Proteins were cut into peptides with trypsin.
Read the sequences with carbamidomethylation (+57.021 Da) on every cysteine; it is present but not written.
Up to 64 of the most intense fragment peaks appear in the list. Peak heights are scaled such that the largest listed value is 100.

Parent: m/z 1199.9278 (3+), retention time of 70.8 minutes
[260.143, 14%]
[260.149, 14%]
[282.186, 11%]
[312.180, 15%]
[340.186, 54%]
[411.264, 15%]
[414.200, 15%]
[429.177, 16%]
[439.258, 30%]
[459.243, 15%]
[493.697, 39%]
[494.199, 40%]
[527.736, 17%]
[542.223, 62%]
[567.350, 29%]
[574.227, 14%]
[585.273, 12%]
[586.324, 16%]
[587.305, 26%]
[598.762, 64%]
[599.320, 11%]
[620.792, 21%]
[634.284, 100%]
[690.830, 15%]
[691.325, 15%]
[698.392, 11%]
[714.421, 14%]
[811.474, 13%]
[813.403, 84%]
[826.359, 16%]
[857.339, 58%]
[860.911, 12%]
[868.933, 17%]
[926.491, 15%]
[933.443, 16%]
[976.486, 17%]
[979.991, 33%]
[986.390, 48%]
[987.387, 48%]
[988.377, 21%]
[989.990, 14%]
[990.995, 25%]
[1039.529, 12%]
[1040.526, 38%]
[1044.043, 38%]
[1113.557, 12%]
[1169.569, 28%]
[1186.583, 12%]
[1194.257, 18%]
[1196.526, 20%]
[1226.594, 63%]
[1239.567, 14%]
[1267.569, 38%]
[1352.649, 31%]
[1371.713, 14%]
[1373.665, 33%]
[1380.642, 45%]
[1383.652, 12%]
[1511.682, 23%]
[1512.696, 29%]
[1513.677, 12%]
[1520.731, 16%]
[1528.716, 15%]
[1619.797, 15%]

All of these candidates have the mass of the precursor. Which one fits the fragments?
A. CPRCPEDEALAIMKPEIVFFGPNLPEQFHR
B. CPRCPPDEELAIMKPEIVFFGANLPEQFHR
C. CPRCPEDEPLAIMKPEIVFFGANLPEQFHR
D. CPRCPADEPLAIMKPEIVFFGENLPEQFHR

D, namely CPRCPADEPLAIMKPEIVFFGENLPEQFHR.

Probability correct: 0.99
Explained peaks: 260.143 [MK internal], 312.180 [y2], 340.186 [EPL internal], 414.200 [b3], 429.177 [b7 2+], 439.258 [PEIV internal], 459.243 [y3], 493.697 [b8 2+], 494.199 [b8 2+ iso1], 542.223 [b9 2+], 574.227 [b4], 586.324 [PEIVF internal], 587.305 [y4], 598.762 [b10 2+], 634.284 [b11 2+], 690.830 [b12 2+], 813.403 [y6], 857.339 [b7], 868.933 [b15 2+], 926.491 [y7], 933.443 [b16 2+], 979.991 [y16 2+], 986.390 [b8], 987.387 [b8 iso1], 989.990 [b17 2+], 1039.529 [b18 2+], 1040.526 [y8], 1044.043 [y17 2+], 1169.569 [y9], 1186.583 [b20 2+], 1194.257 [precursor-NH3 3+], 1196.526 [b10], 1226.594 [y10], 1239.567 [a11], 1267.569 [b11], 1352.649 [a12], 1373.665 [y11], 1380.642 [b12], 1511.682 [b13], 1512.696 [b13 iso1], 1520.731 [y12], 1619.797 [y13]